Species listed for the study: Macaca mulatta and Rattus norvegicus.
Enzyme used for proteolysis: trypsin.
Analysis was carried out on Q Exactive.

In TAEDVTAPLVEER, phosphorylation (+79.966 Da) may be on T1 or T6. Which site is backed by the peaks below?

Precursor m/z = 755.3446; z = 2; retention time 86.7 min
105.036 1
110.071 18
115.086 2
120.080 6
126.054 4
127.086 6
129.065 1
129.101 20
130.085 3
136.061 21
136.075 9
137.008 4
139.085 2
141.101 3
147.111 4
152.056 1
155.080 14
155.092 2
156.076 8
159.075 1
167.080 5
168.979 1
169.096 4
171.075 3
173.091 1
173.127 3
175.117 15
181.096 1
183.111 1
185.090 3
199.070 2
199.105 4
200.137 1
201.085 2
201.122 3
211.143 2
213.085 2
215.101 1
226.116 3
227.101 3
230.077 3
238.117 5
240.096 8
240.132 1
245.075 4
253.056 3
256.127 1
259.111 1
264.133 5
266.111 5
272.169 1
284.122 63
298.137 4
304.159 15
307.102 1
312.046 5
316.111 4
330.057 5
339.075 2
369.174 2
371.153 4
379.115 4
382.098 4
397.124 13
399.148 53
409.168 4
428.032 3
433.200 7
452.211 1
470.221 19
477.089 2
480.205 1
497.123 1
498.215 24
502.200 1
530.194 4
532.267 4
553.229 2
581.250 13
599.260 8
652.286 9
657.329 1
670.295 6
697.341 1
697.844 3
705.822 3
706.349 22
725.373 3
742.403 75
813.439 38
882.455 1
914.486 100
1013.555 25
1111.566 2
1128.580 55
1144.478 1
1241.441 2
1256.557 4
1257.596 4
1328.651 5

Site: T1. Peptide: T[Phospho]AEDVTAPLVEER. Modification at T1 explains y8 at 914.486, y9 at 1013.555 and y10 at 1128.580; modification at T6 does not.

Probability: 0.99
Annotated peaks: 914.486 [y8]; 742.403 [y6]; 284.122 [b3-H3PO4]; 1128.580 [y10]; 399.148 [b4-H3PO4]; 813.439 [y7]; 1013.555 [y9]; 498.215 [b5-H3PO4]; 706.349 [p-H3PO4++]; 175.117 [y1]; 304.159 [y2]; 155.080 [b2-H3PO4]; 599.260 [b6-H3PO4]; 433.200 [y3]; 670.295 [b7-H3PO4]; 1328.651 [y12]; 316.111 [internal AED]; 169.096 [internal AP]; 382.098 [b3]; 245.075 [internal ED]; 532.267 [y4]; 725.373 [y6-NH3]; 141.101 [internal AP-CO]; 253.056 [b2]; 173.127 [internal VT-CO]; 201.122 [internal VT]; 201.085 [internal AE]; 211.143 [internal PL]; 497.123 [b4]; 183.111 [internal VT-H2O]; 215.101 [internal DV]; 173.091 [internal TA]